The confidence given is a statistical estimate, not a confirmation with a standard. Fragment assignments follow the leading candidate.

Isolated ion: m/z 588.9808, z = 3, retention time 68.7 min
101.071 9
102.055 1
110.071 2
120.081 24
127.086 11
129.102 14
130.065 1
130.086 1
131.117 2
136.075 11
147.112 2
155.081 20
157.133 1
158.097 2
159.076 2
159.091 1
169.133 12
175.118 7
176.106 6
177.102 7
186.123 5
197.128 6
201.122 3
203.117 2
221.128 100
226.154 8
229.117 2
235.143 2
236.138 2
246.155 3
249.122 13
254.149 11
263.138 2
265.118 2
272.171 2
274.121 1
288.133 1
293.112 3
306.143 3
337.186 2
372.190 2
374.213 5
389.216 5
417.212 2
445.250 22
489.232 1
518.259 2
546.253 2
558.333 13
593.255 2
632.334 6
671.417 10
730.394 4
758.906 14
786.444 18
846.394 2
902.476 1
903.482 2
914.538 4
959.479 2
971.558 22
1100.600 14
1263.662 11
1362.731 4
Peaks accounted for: {"175.118": "y1", "246.155": "y2", "374.213": "y3", "445.250": "y4", "558.333": "y5", "671.417": "y6", "786.444": "y7", "914.538": "y8", "971.558": "y9", "1100.600": "y10", "1263.662": "y11", "632.334": "y11(2+)", "1362.731": "y12", "730.394": "y13(2+)", "758.906": "y14(2+)", "249.122": "b2", "306.143": "b3", "288.133": "b3-H2O", "221.128": "a2", "127.086": "internal GP-CO", "155.081": "internal GP", "169.133": "internal PV-CO", "186.123": "internal GK", "197.128": "internal PV", "201.122": "internal DL-CO", "229.117": "internal DL", "235.143": "internal VY-CO", "254.149": "internal GPV", "263.138": "internal VY", "265.118": "internal YE-CO", "293.112": "internal YE", "417.212": "internal GPVY", "489.232": "internal PVYE", "546.253": "internal PVYEG", "101.071": "imm Q", "102.055": "imm E", "120.081": "imm F", "136.075": "imm Y"}
Top candidate: TFGPVYEGKDLIAQAR, secure, 99%
Mods: none | Precursor mass error: -0.0 ppm | Bond coverage: 14 of 15 | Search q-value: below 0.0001 | Taxon: Homo sapiens | Order not fixed by the main ion series: T1-F2

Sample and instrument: The specimen is from Homo sapiens. Sample details: strain: HEK293T; material: cells, streptavidin pull-down of biotinylated proteins; treatment: biotin; dose: 500 µM biotin; time: 3 h biotin labelling; medium: DMEM with 10% fetal bovine serum. Enzyme used for proteolysis: trypsin. Peptides were fragmented with HCD and the spectra were recorded on LTQ Orbitrap Velos.